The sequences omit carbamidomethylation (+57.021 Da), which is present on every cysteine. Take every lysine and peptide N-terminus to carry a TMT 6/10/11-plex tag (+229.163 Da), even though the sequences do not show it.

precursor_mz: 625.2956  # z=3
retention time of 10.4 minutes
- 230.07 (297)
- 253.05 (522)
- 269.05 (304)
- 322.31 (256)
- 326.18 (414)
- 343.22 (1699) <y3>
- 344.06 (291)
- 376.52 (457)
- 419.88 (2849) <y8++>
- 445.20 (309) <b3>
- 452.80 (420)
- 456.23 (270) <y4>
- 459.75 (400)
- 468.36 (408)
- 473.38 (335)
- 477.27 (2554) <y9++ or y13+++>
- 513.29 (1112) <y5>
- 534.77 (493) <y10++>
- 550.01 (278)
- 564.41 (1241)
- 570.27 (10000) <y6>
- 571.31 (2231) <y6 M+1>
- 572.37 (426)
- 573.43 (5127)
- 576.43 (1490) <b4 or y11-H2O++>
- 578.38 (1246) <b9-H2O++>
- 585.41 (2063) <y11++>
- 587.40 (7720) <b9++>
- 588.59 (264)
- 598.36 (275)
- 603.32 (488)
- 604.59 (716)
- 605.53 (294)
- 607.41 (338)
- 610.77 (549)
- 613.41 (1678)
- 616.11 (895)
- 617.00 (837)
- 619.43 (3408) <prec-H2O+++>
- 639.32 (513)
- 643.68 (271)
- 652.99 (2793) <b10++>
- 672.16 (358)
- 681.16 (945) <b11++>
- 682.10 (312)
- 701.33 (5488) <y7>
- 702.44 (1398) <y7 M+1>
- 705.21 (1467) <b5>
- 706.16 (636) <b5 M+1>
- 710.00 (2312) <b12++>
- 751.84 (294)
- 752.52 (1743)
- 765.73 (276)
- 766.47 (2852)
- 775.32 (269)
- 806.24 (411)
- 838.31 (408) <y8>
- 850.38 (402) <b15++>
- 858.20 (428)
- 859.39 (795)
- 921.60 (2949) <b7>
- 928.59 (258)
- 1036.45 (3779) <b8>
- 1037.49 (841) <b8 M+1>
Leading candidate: GGTMETDDHMGGIPAR (very strong)
Modified residues: only the fixed ones
Explained intensity: 70%
Backbone bonds with an ion: 11 of 15
Observed mass: 1872.865 Da

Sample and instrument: In terms of species, the sample is from Homo sapiens. Experimental condition: material: cells (streptavidin-enriched proximity-labeled proteins); genotype: doxycycline-inducible AT1R-APEX overexpression; extract: biotin-streptavidin enrichment; method: TMT multiplexed labeling, Orbitrap. The proteins had been digested by trypsin. Dissociation method: CID. Fragment tolerance: 0.5 m/z.